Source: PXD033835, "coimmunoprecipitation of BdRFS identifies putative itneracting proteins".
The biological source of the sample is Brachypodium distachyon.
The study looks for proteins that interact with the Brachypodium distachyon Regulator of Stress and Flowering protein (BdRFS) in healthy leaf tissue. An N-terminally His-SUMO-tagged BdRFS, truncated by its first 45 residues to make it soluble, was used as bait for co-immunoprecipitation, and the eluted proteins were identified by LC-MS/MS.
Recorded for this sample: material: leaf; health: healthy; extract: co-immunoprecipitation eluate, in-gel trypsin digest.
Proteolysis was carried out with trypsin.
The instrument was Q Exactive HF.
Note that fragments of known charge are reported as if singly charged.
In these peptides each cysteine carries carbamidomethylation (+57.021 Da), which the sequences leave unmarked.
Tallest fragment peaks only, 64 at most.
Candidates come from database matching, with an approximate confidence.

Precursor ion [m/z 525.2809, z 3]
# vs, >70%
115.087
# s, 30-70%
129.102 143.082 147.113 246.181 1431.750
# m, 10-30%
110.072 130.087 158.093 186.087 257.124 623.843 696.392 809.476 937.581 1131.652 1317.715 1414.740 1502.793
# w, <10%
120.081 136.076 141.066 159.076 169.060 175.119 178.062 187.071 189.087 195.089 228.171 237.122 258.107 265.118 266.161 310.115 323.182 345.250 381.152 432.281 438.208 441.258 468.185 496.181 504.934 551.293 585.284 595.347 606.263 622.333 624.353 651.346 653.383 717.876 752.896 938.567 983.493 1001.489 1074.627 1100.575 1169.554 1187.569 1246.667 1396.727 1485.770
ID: AANADGHKITYSVVK
Confidence: near certain, 99%
Precursor error: -3.3 ppm; Share of listed intensity explained: 84%; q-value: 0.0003; Protein match: V-type proton ATPase catalytic subunit A (LOC100842214, I1GVU2); Protein's organism: Brachypodium distachyon; Precursor neutral mass: 1572.821 Da
What each peak is: imm(H) 110.07, a(2) 115.09, y(1)-H2O 129.10, y(1)-NH3 130.09, imm(Y) 136.08, b(2) 143.08, y(1) 147.11, AN-CO internal 158.09, AD-CO internal 159.08, AN internal 186.09, AD internal 187.07, GH internal 195.09, y(2)-H2O 228.17, TY-CO internal 237.12, y(2) 246.18, b(3) 257.12, TY internal 265.12, HK internal 266.16, DGH internal 310.12, GHK internal 323.18, y(3) 345.25, ADGH internal 381.15, y(4) 432.28, DGHK internal 438.21, y(5) 595.35, y(11)²⁺ 623.84, y(6) 696.39, y(7) 809.48, y(9) 1074.63, y(10) 1131.65, y(11) 1246.67, y(12) 1317.72, y(13)-NH3 1414.74, y(13) 1431.75, y(14)-NH3 1485.77, y(14) 1502.79